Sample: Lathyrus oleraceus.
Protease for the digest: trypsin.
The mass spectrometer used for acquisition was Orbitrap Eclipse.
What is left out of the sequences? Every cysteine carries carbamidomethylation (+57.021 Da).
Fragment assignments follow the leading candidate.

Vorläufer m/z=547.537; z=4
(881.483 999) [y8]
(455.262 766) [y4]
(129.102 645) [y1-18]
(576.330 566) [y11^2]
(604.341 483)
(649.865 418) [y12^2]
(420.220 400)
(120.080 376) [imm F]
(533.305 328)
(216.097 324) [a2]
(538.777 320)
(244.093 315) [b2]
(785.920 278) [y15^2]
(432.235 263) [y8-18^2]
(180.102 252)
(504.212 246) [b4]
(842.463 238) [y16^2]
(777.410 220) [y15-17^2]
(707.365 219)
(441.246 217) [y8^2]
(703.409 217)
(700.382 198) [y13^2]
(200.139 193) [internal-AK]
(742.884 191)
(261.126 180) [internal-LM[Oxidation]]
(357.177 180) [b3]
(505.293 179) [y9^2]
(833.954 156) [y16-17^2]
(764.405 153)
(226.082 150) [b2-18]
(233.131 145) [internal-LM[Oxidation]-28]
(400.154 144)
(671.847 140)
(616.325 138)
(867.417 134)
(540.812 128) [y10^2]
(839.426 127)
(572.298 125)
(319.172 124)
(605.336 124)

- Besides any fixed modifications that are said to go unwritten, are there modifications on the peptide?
  Yes, oxidation on M4.

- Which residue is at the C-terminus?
  Lysine, written K.

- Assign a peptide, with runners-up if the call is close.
  NELM[Oxidation]LGNTFAAKPNSKPPNK
How sure: 99%

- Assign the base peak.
  m/z 881.483: y8, the last 8 residues (PNSKPPNK), charge 1+.

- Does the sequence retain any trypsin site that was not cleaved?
  Count: 0.